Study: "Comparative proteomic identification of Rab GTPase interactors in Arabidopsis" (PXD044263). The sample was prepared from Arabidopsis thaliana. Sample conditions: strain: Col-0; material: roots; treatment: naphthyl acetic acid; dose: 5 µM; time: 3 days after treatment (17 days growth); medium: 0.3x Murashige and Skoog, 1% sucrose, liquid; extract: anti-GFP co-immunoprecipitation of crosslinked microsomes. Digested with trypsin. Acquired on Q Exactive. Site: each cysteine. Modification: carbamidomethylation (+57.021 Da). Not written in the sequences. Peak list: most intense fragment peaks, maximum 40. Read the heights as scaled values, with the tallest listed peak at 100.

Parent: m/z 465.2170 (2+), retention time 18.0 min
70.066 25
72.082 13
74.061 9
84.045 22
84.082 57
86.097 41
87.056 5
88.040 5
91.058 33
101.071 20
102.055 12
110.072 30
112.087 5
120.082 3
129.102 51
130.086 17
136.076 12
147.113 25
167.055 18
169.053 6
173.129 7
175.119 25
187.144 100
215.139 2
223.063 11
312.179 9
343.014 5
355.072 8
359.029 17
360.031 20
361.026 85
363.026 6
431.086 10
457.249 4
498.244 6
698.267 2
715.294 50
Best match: TIGCGEHR - 99%
Monoisotopic mass: 928.4185 Da; Explained intensity: 40%; Bonds covered: 4 of 7
Matched peaks: 74.061 a1; 84.045 E-H2O immonium; 86.097 L/I immonium; 102.055 E immonium; 110.072 H immonium; 112.087 R-NH3 immonium; 175.119 y1; 187.144 a2; 215.139 b2; 312.179 y2; 498.244 y4; 698.267 y6-NH3; 715.294 y6